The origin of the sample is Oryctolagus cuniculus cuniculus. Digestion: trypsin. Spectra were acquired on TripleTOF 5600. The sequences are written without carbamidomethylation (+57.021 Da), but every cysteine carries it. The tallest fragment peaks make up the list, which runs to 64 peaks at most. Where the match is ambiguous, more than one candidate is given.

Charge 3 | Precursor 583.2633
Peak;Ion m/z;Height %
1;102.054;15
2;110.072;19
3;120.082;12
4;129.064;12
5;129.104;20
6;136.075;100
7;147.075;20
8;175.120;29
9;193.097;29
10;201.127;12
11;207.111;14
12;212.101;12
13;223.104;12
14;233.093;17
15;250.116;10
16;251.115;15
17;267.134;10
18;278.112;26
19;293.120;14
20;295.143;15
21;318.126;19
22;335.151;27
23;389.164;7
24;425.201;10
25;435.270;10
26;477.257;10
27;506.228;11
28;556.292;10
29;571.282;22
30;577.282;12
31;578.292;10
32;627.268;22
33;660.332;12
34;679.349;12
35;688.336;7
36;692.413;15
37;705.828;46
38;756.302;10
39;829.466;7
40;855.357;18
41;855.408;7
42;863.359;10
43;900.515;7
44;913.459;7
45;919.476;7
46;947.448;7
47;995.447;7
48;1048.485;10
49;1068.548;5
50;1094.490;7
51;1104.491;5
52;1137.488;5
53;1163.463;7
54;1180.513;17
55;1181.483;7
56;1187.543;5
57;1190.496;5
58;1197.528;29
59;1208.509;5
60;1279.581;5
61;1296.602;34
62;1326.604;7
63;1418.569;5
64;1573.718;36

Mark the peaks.
y1 = 175.120, y2 = 335.151, y4 = 627.268, y5 = 756.302, y6 = 855.357, y9 = 1197.528, y10 = 1296.602, y11++ = 705.828, y12 = 1573.718, y2-NH3 = 318.126, y9-NH3 = 1180.513, y10-NH3 = 1279.581, b10-NH3 = 1104.491, a2 = 147.075, immonium E = 102.054, immonium Y = 136.075

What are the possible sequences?
SSYNVGERVEYECR
How sure: 0.99

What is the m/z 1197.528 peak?
m/z 1197.528 is labelled y9, which refers to the last 9 residues (GERVEYECR), charge 1+.